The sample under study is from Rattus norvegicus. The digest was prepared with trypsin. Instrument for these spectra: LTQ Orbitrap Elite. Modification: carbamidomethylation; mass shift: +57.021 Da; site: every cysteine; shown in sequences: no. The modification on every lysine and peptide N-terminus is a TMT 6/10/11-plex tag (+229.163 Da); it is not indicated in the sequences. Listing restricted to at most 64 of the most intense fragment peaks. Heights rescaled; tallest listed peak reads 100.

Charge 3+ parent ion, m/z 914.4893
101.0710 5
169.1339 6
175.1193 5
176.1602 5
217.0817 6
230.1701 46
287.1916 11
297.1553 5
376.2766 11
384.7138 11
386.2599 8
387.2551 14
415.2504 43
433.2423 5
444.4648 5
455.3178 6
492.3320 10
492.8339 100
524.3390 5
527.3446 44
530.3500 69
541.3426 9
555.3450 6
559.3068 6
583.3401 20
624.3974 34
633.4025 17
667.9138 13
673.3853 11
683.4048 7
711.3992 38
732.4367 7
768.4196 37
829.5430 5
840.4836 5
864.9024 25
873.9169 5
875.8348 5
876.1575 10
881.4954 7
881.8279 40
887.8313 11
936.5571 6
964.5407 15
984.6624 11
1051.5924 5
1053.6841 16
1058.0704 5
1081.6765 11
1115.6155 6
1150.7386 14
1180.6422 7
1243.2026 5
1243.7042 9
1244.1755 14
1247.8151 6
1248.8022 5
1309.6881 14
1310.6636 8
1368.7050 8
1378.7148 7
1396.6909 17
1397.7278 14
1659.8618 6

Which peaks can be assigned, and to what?
- 376.2766: y1 +K
- 530.3500: y3 +PG
- 984.6624: y5 +PK
- 492.8339: y5^2
- 673.3853: y8^2 +PPS[+79.9663]
- 287.1916: b1 +G
- 415.2504: b2 +Q
- 583.3401: b4 +PA
- 711.3992: b5 +Q
- 768.4196: b6 +G
- 964.5407: b8 +PV
- 1396.6909: b12
- 1053.6841: y6-H3PO4
- 527.3446: y6-H3PO4^2
- 1150.7386: y7-H3PO4
- 624.3974: y8-H3PO4^2
- 667.9138: y9-H3PO4^2
- 732.4367: y10-H3PO4^2
- 387.2551: a2
- 555.3450: a4
- 683.4048: a5
- 881.8279: p-H3PO4^3
- 217.0817: int(SE)
- 297.1553: int(QPA)
- 455.3178: int(PK)
- 101.0710: imm. Q
- 230.1701: cleaved tag

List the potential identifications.
GQPAQGPVSEESPPS[+79.9663]PKPGK [near certain]

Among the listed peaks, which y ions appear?
y1, y3, y5 and y8.

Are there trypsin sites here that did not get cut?
No missed cleavages.

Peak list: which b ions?
b1, b2, b4, b5, b6, b8 and b12.

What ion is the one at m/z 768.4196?
m/z: 768.4196 | Ion: b6 | Description: the first 6 residues (GQPAQG), charge 1+